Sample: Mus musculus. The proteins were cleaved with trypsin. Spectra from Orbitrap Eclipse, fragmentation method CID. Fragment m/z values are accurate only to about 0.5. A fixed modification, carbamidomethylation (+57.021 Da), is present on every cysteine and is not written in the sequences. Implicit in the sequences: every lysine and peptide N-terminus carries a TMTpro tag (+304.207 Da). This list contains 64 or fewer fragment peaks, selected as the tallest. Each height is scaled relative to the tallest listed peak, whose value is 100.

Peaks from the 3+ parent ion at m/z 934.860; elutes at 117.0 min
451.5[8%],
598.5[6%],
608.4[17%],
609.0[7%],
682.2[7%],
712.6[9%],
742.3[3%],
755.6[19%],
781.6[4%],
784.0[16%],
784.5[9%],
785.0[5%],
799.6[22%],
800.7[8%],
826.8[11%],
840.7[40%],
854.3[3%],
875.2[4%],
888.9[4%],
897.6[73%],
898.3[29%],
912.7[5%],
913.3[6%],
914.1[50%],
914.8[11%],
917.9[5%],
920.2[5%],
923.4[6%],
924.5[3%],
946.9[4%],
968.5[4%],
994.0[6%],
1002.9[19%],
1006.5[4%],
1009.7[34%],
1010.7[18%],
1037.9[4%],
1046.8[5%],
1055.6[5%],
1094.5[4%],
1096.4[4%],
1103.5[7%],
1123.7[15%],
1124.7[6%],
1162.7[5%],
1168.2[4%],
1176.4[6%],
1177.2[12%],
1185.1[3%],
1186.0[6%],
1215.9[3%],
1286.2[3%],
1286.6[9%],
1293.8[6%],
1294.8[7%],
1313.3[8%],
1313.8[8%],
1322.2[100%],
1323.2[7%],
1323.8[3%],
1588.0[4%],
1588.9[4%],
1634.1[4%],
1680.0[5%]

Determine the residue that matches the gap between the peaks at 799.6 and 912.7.
The peaks are 113.1 apart, matching leucine or isoleucine (L/I) with residue mass 113.1.

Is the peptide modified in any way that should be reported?
No reportable modification.

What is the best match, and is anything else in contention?
EAYKDFFGINPISNFK
ID confidence: 99%

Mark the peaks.
451.5 y1, 598.5 y2, 608.4 b5²⁺, 712.6 y3, 755.6 b7²⁺, 781.6 y4-H2O, 784.0 b8²⁺, 799.6 y4, 800.7 y4 iso1, 840.7 b9²⁺, 897.6 b10²⁺, 912.7 y5, 1002.9 b12²⁺, 1009.7 y6, 1010.7 y6 iso1, 1123.7 y7, 1124.7 y7 iso1, 1215.9 b5, 1293.8 y9, 1588.0 y11, 1588.9 y11 iso1, 1680.0 b9

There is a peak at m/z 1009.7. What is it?
The ion at m/z 1009.7 is y6, corresponding to the last 6 residues (PISNFK), charge 1+.

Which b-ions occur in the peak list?
b5, b7, b8, b9, b10 and b12.

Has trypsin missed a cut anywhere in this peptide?
The missed-cleavage count is 1, with no cut after K4.